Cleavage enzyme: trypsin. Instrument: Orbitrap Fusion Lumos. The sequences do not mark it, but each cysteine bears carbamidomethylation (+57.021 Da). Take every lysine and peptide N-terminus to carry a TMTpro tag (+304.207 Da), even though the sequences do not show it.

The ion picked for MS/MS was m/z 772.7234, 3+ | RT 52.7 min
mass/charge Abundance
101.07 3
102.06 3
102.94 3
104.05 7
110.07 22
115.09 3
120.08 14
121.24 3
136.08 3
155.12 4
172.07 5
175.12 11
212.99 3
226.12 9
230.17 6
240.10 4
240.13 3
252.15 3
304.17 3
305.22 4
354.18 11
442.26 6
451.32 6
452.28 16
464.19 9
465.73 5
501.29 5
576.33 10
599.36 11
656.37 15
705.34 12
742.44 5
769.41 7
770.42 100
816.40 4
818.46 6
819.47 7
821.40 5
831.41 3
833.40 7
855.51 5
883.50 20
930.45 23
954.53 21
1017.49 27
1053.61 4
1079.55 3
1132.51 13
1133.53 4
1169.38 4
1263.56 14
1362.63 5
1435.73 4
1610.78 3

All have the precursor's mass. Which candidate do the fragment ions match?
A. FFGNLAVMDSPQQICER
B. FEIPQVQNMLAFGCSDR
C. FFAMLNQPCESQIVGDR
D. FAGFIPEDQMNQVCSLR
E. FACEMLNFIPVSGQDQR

FFGNLAVMDSPQQICER, choice A. Per candidate, the matched b and y ions number 18 for A, 2 for B, 3 for C, 2 for D and 2 for E.

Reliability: almost certain
Assignments:
mz,ion
101.07,imm. Q
102.06,imm. E
104.05,imm. M
120.08,imm. F
172.07,int. GN
175.12,y1
226.12,int. PQ
304.17,y2
305.22,whole tag
354.18,int. PQQ
452.28,b1
464.19,y3
465.73,y7 2+
599.36,b2
656.37,b3
705.34,y5
770.42,b4
833.40,y6
855.51,a5
883.50,b5
930.45,y7
954.53,b6
1017.49,y8
1053.61,b7
1132.51,y9
1263.56,y10
1362.63,y11